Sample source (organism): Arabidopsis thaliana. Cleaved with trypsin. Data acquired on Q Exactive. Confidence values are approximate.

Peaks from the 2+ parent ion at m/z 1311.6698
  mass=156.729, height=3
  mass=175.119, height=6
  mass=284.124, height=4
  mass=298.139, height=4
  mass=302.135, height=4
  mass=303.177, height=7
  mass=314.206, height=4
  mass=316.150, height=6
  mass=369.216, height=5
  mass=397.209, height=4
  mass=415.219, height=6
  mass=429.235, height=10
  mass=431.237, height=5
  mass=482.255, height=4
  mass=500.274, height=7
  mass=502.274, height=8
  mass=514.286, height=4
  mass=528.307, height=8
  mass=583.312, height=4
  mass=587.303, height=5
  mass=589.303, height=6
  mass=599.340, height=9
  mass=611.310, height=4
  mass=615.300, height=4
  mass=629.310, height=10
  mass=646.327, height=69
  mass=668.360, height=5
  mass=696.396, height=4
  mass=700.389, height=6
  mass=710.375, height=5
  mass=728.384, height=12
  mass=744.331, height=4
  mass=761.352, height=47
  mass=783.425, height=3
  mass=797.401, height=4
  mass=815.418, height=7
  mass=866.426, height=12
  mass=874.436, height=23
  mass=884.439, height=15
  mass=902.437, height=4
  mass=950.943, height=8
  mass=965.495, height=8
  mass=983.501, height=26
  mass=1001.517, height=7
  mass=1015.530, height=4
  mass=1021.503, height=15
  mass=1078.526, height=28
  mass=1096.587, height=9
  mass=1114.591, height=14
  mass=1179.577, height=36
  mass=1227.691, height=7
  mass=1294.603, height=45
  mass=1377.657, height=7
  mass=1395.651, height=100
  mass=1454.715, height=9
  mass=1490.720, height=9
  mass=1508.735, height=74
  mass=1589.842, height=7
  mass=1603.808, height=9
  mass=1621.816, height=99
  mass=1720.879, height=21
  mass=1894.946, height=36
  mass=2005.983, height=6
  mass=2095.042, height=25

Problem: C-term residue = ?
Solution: Arginine (R).

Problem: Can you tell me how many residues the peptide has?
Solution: Number of residues: 25.

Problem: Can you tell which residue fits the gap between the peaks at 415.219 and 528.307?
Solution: The interval measures 113.088 and matches leucine or isoleucine (L/I), residue mass 113.084.

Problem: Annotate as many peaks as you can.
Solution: 175.119 -> y1, 303.177 -> y2, 431.237 -> y3, 502.274 -> y4, 589.303 -> y5, 646.327 -> y6, 761.352 -> y7, 874.436 -> y8, 1021.503 -> y9, 1078.526 -> y10, 1179.577 -> y11, 1294.603 -> y12, 1395.651 -> y13, 1508.735 -> y14, 1621.816 -> y15, 1720.879 -> y16, 1894.946 -> y18, 2095.042 -> y20, 302.135 -> b3, 415.219 -> b4, 528.307 -> b5, 599.340 -> b6, 728.384 -> b7, 815.418 -> b8, 902.437 -> b9, 1001.517 -> b10, 1114.591 -> b11, 1227.691 -> b12, 744.331 -> y7-NH3, 1490.720 -> y14-H2O, 1603.808 -> y15-H2O, 2005.983 -> y19-H2O, 284.124 -> b3-H2O, 397.209 -> b4-H2O, 710.375 -> b7-H2O, 797.401 -> b8-H2O, 884.439 -> b9-H2O, 983.501 -> b10-H2O, 1096.587 -> b11-H2O, 700.389 -> a7, 298.139 -> int. DSL-H2O, 314.206 -> int. SLL, 316.150 -> int. DSL, 429.235 -> int. DSLL

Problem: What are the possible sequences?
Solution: VDSLLAESSVLLTDTGFLN[Deamidated]GSAQQR
P(correct): 99%

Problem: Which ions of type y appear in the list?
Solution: y1, y2, y3, y4, y5, y6, y7, y8, y9, y10, y11, y12, y13, y14, y15, y16, y18 and y20.

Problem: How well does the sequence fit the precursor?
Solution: theoretical_mz=1311.6665; error=+2.5 ppm.

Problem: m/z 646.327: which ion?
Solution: The peak at m/z 646.327 belongs to y6, i.e. the last 6 residues (GSAQQR), charge 1+.